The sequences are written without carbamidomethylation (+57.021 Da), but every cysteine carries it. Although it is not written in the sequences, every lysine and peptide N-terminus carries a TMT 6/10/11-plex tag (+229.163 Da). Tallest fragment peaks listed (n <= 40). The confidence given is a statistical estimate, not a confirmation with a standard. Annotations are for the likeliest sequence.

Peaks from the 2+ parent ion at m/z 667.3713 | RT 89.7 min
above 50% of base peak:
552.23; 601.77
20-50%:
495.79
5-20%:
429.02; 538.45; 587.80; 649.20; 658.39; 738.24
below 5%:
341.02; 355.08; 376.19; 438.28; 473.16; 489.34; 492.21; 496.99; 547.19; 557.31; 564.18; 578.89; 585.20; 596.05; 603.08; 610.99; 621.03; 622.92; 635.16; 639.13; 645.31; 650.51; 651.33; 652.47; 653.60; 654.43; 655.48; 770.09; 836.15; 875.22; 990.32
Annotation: 596.05 y5 | 492.21 b2 | 639.13 b3 | 738.24 b4 | 875.22 b5 | 990.32 b6 | 495.79 b6 2+ | 552.23 b7 2+ | 601.77 b8 2+ | 429.02 b5-H2O 2+ | 658.39 precursor-H2O 2+
Putative IDs:
  FDFVHDLVL: 99%
Modified residues: only the fixed ones
Molecular formula: C62[13C]4H97N12[15N]O16
Explained intensity: 74%
Observed mass: 1332.728 Da

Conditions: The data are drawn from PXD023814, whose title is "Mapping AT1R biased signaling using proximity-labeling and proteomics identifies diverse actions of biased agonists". Sample origin: Homo sapiens. Sample conditions: material: cells (streptavidin-enriched proximity-labeled proteins); genotype: doxycycline-inducible AT1R-APEX overexpression; extract: biotin-streptavidin enrichment; method: TMT multiplexed labeling, Orbitrap. Protease: trypsin. Fragmentation mode: CID. Fragments were measured at unit resolution, so match them within 0.5 m/z.